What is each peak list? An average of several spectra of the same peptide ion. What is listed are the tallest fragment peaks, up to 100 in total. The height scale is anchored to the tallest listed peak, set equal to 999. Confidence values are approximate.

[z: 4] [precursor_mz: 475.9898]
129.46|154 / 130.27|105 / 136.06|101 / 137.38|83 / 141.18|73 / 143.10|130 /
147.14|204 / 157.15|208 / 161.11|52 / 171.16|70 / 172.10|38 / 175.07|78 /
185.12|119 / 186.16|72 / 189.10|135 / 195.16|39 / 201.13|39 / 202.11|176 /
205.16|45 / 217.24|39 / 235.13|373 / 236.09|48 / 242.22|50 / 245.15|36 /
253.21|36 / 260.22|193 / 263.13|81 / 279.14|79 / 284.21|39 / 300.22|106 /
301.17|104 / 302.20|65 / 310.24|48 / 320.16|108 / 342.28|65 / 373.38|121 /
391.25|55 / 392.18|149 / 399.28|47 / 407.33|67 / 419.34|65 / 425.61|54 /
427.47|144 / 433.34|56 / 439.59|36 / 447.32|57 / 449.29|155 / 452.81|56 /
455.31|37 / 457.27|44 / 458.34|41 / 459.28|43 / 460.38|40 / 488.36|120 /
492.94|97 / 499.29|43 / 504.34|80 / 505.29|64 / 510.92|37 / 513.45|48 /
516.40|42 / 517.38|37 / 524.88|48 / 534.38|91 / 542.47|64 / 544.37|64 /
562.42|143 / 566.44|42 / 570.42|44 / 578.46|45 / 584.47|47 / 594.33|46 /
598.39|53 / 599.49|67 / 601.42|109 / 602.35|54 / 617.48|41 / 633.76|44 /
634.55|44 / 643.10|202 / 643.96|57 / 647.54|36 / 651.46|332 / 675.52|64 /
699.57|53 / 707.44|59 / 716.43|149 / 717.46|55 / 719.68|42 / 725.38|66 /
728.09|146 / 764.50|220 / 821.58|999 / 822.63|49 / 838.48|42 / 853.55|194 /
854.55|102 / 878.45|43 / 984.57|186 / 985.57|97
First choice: LADFGLSNVMHDGHFLK (prob. 0.99)
Mods: none; Formula: C86H129N23O24S; Residues whose order the peaks leave open: L1-A2, S7-V9
Assignments: b15^2 (821.58) | a2 (157.15) | y1 (147.14) | y11^2 (643.10) | y7 (853.55) | y2 (260.22) | y8 (984.57) | y6 (716.43) | y13^2 (728.09) | y7^2 (427.47) | b2 (185.12) | y5 (601.42) | b3 (300.22) | y7 isotope (854.55) | y8 isotope (985.57) | y8^2 (492.94) | b5 (504.34) | y3 (407.33) | y4 (544.37) | b4 (447.32) | y6 isotope (717.46) | y5 isotope (602.35) | y2-H2O (242.22) | b6 (617.48)

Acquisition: This one is from Zea mays. Fragment ions were generated by HCD. Expect fragment mass errors of up to 0.5 m/z.